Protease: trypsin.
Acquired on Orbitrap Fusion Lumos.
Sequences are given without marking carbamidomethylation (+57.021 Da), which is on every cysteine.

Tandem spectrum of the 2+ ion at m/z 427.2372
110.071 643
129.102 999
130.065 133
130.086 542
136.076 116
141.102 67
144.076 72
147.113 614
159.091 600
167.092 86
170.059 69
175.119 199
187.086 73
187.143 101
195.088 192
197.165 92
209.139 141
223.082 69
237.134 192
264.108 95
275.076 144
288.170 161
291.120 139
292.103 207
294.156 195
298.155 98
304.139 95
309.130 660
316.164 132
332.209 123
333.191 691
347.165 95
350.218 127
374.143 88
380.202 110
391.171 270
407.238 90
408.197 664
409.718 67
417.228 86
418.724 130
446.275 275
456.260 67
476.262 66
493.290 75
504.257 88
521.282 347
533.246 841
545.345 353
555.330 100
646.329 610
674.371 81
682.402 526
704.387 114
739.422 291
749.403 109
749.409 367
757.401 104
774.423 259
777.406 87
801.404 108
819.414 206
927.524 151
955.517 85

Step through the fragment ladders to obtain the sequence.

The neutral mass is 852.460 Da for the 2+ precursor at m/z 427.2372.

We read the y series from the C-terminus, starting from water plus a proton (19.018):
y1 147.113: +128.095 = K
y2 333.191: +186.078 = W
y3 446.275: +113.084 = L/I
y4 545.345: +99.070 = V
y5 682.402: +137.057 = H
y6 739.422: +57.020 = G
Going from the last y ion to the whole peptide (MH+): 114.05 = N

b series, N-terminal end first, starting from the mass of a proton (1.007):
b(n) 309.130: +308.123 = residues left unassigned
b(n) 408.197: +99.067 = V
b(n) 521.282: +113.085 = L/I
The gap from the last b ion to the whole peptide (MH+, less water) is 314.17, which corresponds to a gap consistent with K + W

The match is the peptide NGHVIWK. Its calculated mass is 852.461 Da. The masses do not tell L from I, so that choice is not read from the ladders.

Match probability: 99%
Fragment ions: Imm-H = 110.071, y1-H2O+ = 129.102, y1-NH3+ = 130.086, a2+ = 144.076, y1+ = 147.113, Imm-W = 159.091, internal GH-CO = 167.092, internal GH = 195.088, internal HV-CO = 209.139, internal HV = 237.134, b3-H2O+ = 291.120, b3-NH3+ = 292.103, internal GHV = 294.156, b3+ = 309.130, y2-NH3+ = 316.164, y2+ = 333.191, internal HVI = 350.218, a4+ = 380.202, b4-NH3+ = 391.171, internal GHVI = 407.238, b4+ = 408.197, precursor-NH3++ = 418.724, y3+ = 446.275, a5+ = 493.290, b5-NH3+ = 504.257, b5+ = 521.282, y4+ = 545.345, y5+ = 682.402, y6+ = 739.422